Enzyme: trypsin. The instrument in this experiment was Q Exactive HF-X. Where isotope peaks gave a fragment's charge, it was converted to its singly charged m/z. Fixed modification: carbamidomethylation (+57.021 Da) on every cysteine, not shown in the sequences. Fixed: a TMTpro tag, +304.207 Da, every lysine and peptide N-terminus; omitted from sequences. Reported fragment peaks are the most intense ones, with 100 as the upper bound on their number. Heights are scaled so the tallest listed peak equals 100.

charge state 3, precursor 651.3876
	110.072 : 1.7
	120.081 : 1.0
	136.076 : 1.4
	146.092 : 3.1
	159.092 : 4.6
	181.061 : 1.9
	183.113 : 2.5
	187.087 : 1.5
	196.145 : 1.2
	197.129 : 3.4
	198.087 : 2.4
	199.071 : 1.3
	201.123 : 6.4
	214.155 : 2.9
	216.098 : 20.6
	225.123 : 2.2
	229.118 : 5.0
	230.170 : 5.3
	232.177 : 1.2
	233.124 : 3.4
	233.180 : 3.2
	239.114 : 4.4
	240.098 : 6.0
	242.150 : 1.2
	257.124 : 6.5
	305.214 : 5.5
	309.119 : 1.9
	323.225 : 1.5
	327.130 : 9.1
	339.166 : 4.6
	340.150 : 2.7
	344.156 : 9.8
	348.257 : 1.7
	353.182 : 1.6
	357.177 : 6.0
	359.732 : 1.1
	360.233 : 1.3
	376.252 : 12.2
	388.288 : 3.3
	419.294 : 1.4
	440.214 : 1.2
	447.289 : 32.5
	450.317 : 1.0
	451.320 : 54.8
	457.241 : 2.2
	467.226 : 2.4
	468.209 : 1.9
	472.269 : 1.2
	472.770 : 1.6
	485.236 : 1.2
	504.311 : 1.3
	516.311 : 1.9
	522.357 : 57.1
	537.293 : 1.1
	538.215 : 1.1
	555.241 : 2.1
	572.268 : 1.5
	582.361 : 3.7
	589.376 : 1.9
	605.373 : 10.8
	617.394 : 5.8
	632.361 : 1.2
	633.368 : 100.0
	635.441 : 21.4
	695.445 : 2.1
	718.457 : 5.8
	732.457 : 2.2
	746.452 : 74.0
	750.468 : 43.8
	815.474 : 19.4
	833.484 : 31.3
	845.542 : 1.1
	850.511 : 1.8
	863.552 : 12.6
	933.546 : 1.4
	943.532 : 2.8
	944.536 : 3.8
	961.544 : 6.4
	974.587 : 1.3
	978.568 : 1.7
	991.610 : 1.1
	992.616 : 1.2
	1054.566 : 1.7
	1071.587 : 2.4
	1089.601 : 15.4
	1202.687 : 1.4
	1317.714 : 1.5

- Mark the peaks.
    451.320 y1 +K
  522.357 y2 +A
  635.441 y3 +L
  750.468 y4 +D
  863.552 y5 +I
  991.610 y6 +Q
  376.252 b1 +A
  447.289 b2 +A
  633.368 b3 +W
  746.452 b4 +I
  833.484 b5 +S
  961.544 b6 +Q
  1089.601 b7 +Q
  1202.687 b8 +I
  1317.714 b9 +D
  732.457 y4-H2O
  845.542 y5-H2O
  974.587 y6-NH3
  815.474 b5-H2O
  943.532 b6-H2O
  1071.587 b7-H2O
  348.257 a1
  419.294 a2
  605.373 a3
  718.457 a4
  933.546 a6
  183.113 int IS-H2O
  198.087 int SQ-H2O
  201.123 int IS
  214.155 int QI-CO
  216.098 int SQ
  229.118 int ID
  242.150 int QI
  257.124 int QQ
  344.156 int SQQ
  357.177 int QID
  457.241 int ISQQ
  485.236 int QQID
  159.092 imm W
  305.214 whole tag
  992.616 y6 iso1

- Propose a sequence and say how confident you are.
  AAWISQQIDLAK (high, 99%)

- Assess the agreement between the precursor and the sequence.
  m/z calculated: 651.3869. Resulting error: +1.1 ppm.

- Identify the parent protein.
  Di-N-acetylchitobiase (CTBS, A0A9F5J0K1), residues 108 to 119.

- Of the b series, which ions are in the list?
  b1, b2, b3, b4, b5, b6, b7, b8 and b9.